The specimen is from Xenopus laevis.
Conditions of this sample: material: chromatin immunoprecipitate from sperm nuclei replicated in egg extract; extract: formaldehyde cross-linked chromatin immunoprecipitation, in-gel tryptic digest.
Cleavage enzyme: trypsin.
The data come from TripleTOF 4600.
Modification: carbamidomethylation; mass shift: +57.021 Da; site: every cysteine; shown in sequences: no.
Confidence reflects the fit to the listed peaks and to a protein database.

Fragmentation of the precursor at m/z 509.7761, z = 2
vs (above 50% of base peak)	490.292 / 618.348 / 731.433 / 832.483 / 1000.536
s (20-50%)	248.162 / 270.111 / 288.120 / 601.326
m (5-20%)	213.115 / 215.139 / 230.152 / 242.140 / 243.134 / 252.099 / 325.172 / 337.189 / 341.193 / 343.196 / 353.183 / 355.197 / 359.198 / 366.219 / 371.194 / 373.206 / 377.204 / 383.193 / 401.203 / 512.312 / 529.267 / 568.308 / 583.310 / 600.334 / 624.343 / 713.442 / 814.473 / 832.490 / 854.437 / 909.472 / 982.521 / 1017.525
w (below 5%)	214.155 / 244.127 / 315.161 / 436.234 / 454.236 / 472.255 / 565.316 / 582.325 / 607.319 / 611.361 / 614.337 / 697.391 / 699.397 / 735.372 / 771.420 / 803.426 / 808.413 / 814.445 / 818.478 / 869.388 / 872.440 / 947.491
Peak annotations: [(248.162, "y2"), (377.204, "y3"), (490.292, "y4"), (618.348, "y5"), (731.433, "y6"), (366.219, "y6^2+"), (832.483, "y7"), (288.120, "b3"), (401.203, "b4"), (529.267, "b5"), (872.440, "b8"), (230.152, "y2-H2O"), (359.198, "y3-H2O"), (600.334, "y5-H2O"), (601.326, "y5-NH3"), (814.473, "y7-H2O"), (472.255, "y8-H2O^2+"), (270.111, "b3-H2O"), (383.193, "b4-H2O"), (624.343, "b6-H2O"), (854.437, "b8-H2O"), (215.139, "int. TL"), (243.134, "int. LE"), (353.183, "int. QLE-H2O"), (371.194, "int. QLE")]
First choice: GETLQLETK 99%
Mods: none | Bonds covered: 7 of 8 | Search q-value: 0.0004 | Neutral mass: 1017.538 Da